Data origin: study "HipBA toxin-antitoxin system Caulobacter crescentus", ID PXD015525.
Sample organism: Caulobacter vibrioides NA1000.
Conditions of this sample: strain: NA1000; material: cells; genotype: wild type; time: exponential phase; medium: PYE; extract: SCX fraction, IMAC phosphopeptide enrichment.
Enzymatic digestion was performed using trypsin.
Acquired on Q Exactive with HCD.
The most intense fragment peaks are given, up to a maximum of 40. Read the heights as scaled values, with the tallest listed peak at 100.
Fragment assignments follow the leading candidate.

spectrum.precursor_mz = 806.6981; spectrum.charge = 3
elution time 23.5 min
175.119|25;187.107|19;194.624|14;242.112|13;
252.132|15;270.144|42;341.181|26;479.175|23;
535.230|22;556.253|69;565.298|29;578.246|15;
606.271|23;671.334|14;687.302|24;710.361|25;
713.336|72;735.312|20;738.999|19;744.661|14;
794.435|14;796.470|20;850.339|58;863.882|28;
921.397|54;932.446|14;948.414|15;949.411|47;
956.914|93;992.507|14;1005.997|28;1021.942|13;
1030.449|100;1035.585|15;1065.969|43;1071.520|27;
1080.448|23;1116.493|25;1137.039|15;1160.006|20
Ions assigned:
* 175.119 = y1
* 187.107 = b2
* 270.144 = b3-H2O
* 341.181 = b4-H2O
* 556.253 = y4
* 713.336 = y11 2+
* 744.661 = y19 3+
* 863.882 = y14 2+
* 921.397 = y15 2+
* 956.914 = y16 2+
* 1021.942 = y17-NH3 2+
* 1030.449 = y17 2+
* 1065.969 = y18 2+
* 1116.493 = y19 2+
* 1160.006 = y20 2+
Sequence: VSTAFADDADHAQRVYDYMSR 99%
Modified residues: none
Precursor error: +0.8 ppm
Explained intensity: 54%
Backbone bonds with an ion: 10 of 20
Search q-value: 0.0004
Taxon: Caulobacter vibrioides
Stretches of unproven order: D8-D10, H11-D17, Y18-S20